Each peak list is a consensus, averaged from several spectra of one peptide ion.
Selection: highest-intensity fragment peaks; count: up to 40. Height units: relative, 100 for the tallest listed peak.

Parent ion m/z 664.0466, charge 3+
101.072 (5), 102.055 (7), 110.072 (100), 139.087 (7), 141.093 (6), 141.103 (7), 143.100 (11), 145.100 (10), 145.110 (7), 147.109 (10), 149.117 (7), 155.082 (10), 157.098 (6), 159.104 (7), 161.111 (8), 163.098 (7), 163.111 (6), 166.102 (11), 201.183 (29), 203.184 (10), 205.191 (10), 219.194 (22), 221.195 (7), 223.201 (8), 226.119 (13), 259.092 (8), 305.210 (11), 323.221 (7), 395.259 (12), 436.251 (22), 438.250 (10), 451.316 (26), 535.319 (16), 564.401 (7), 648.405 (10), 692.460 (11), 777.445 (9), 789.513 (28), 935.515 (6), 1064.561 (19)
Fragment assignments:
451.32 → y_1
564.40 → y_2
692.46 → y_4
789.51 → y_5
395.26 → y_5++
436.25 → b_1
535.32 → b_2
648.41 → b_3
777.45 → b_4
935.52 → b_6
1064.56 → b_7
155.08 → internal-PG
226.12 → internal-PGA
102.06 → Imm-E
110.07 → Imm-H
305.21 → tag ion
Candidate: (+304.21)-MVLETGEHPGALK(+304.21)
How sure: 99%
Mods: an iTRAQ 8-plex tag on the N-terminus and an iTRAQ 8-plex tag on K13
Chemical formula: C74[13C]14H148N22[15N]2O25S
Monoisotopic mass: 1989.1179 Da
Bonds covered: 10 of 12
Protein: Pyrroline-5-carboxylate reductase (proC, P0A9L8)
Organism: Escherichia coli

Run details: The sample was taken from Escherichia coli. Peptide fragmentation: HCD.